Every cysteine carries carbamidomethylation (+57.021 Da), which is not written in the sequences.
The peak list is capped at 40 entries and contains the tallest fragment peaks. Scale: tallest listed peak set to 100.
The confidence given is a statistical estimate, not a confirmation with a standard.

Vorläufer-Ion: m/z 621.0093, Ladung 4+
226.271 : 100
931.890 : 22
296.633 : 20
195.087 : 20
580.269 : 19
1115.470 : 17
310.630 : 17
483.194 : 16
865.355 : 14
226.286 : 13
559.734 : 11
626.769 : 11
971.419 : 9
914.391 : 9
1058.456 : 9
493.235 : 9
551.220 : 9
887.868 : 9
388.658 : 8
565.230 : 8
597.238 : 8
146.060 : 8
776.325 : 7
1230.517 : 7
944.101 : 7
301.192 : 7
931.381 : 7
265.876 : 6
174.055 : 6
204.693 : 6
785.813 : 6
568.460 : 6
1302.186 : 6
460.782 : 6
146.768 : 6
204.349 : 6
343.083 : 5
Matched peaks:
* 493.235 = y(5)
* 580.269 = y(6)
* 914.391 = y(9)
* 971.419 = y(10)
* 1058.456 = y(11)
* 1115.470 = y(12)
* 626.769 = y(13)²⁺
* 887.868 = y(18)²⁺
* 931.381 = y(19)²⁺
* 195.087 = b(2)
* 483.194 = b(6)
* 310.630 = b(7)²⁺
* 551.220 = b(12)²⁺
* 388.658 = b(9)-H2O²⁺
Sequence: HGSGSGHSSSYGQHGSGSGW[Trp->Kynurenin]SSSSGR, probability 40%

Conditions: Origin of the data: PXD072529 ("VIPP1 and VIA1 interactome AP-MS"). Organisms in this study: Synechocystis sp. PCC 6803 and Chlamydomonas reinhardtii. Conditions of this sample: extract: co-immunoprecipitation eluate, in-gel trypsin digest. Proteolysis: trypsin. Fragmentation by HCD.